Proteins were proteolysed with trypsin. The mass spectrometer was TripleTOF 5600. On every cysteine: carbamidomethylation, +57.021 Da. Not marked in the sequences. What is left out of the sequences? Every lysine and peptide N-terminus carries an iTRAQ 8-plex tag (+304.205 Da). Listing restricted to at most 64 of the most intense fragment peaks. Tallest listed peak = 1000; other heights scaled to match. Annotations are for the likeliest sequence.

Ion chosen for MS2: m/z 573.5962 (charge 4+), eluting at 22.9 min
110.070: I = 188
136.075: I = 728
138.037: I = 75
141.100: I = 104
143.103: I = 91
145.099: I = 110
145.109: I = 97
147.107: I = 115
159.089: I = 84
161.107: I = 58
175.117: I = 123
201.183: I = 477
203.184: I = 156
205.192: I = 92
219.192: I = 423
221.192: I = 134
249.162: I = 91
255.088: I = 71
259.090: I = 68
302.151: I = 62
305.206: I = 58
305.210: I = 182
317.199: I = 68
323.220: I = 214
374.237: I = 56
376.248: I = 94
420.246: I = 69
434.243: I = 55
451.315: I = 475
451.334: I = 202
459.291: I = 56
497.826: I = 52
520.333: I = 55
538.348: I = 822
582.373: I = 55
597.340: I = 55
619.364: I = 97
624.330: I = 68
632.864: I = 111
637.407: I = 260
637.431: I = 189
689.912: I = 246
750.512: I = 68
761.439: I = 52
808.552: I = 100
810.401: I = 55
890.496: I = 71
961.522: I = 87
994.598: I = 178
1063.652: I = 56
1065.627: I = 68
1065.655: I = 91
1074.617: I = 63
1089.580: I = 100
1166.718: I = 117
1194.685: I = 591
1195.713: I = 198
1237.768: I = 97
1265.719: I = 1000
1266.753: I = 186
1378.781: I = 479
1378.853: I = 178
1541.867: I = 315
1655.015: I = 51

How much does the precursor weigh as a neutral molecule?
That works out to 2290.356 Da: (m/z − 1.00728) × 4.

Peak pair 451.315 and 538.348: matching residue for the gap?
Difference 87.033, in line with serine (S) (residue mass 87.032).

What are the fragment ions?
451.315 = y1, 538.348 = y2, 637.407 = y3, 750.512 = y4, 376.248 = b1, 808.552 = b2, 994.598 = b4, 1065.655 = b5, 1194.685 = b6, 1265.719 = b7, 1378.781 = b8, 689.912 = b8++, 1541.867 = b9, 520.333 = y2-H2O, 136.075 = imm. Y, 305.210 = intact tag

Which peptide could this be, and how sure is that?
AKGEAEAIYLVSK
How sure: 0.99